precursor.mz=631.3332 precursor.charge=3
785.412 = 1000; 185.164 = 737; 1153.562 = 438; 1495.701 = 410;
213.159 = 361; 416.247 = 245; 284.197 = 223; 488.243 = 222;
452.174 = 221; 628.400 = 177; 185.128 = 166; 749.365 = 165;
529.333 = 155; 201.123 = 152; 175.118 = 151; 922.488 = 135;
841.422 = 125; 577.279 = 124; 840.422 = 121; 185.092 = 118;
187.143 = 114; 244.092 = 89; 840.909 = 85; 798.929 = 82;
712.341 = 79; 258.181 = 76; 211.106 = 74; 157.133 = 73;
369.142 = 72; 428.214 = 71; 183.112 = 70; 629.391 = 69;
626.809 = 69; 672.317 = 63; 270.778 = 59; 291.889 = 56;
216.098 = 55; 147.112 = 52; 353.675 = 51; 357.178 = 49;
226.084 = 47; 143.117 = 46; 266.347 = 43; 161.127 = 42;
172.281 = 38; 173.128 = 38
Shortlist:
* VIAINEVGSSHPSLPSER [firm, 99%]
Calculated monoisotopic mass: 1890.9799 Da
Explained intensity: 69%
Protein: Neurofascin (NFASC, O94856)
Position in protein: 702-719
Species: Homo sapiens
Precursor neutral mass: 1890.978 Da
Order taken from the database: V1-I2, N5-E6, G8-S10, P12-L14, P15-E17
Ion assignments:
785.412 = 1000 "y7"; 185.164 = 737 "a2"; 1153.562 = 438 "y11"; 1495.701 = 410 "y14";
213.159 = 361 "b2"; 416.247 = 245 "unknown"; 284.197 = 223 "b3"; 488.243 = 222 "y4";
452.174 = 221 "unknown"; 628.400 = 177 "unknown"; 185.128 = 166 "int(IA)"; 749.365 = 165 "unknown";
529.333 = 155 "unknown"; 201.123 = 152 "int(SL)"; 175.118 = 151 "y1"; 922.488 = 135 "y8";
841.422 = 125 "unknown"; 577.279 = 124 "y11++"; 840.422 = 121 "y16++"; 185.092 = 118 "int(PS)";
187.143 = 114 "unknown"; 244.092 = 89 "int(NE)"; 840.909 = 85 "unknown"; 798.929 = 82 "unknown";
712.341 = 79 "unknown"; 258.181 = 76 "unknown"; 211.106 = 74 "unknown"; 157.133 = 73 "int(IA-CO)";
369.142 = 72 "unknown"; 428.214 = 71 "int(AINE)"; 183.112 = 70 "int(SL-H2O)"; 629.391 = 69 "unknown";
626.809 = 69 "y12++"; 672.317 = 63 "unknown"; 270.778 = 59 "unknown"; 291.889 = 56 "unknown";
216.098 = 55 "int(NE-CO)"; 147.112 = 52 "unknown"; 353.675 = 51 "unknown"; 357.178 = 49 "int(INE)";
226.084 = 47 "unknown"; 143.117 = 46 "unknown"; 266.347 = 43 "unknown"; 161.127 = 42 "unknown";
172.281 = 38 "unknown"; 173.128 = 38 "int(SL-CO)"

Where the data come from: The sample material stems from Homo sapiens. Conditions of this sample: material: kidney allograft glomeruli (laser-microdissected, FFPE). The proteins were cleaved with trypsin. The mass spectrometer was Q Exactive.